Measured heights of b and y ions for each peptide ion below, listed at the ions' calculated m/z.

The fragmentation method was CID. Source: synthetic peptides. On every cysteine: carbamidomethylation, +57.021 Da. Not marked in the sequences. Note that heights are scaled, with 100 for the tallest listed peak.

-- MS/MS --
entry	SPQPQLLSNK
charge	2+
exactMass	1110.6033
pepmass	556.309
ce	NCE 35
(185.0921 2) <b2>
(261.1557 3) <y2>
(313.1506 6) <b3>
(348.1878 22) <y3>
(400.2372 1) <y7²⁺>
(461.2718 13) <y4>
(464.2665 9) <y8²⁺>
(512.7929 16) <y9²⁺>
(538.2620 5) <b5>
(574.3559 6) <y5>
(651.3461 4) <b6>
(702.4145 3) <y6>
(764.4301 8) <b7>
(799.4672 100) <y7>
(851.4622 1) <b8>
(927.5258 10) <y8>
(965.5051 1) <b9>

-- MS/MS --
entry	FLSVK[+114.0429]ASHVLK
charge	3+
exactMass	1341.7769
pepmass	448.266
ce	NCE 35
(261.1598 9) <b2>
(498.3035 3) <y8²⁺>
(542.3009 100) <b9²⁺>
(583.3562 2) <y5>
(598.3615 6) <y10²⁺>
(598.8430 5) <b10²⁺>
(654.3933 2) <y6>

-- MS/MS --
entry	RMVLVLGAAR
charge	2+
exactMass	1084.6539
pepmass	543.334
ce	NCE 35
(175.1190 28) <y1>
(244.1530 4) <y5²⁺>
(246.1561 35) <y2>
(288.1489 5) <b2>
(293.6872 3) <y6²⁺>
(300.1885 8) <b5²⁺>
(317.1932 5) <y3>
(350.2292 4) <y7²⁺>
(356.7306 24) <b6²⁺>
(374.2146 15) <y4>
(385.2413 20) <b7²⁺>
(387.2173 10) <b3>
(420.7598 13) <b8²⁺>
(456.2784 4) <b9²⁺>
(465.2837 3) <y9²⁺>
(487.2987 19) <y5>
(500.3014 36) <b4>
(586.3671 23) <y6>
(599.3698 38) <b5>
(699.4512 27) <y7>
(712.4539 40) <b6>
(769.4753 47) <b7>
(798.5196 52) <y8>
(840.5124 80) <b8>
(911.5495 73) <b9>
(929.5601 100) <y9>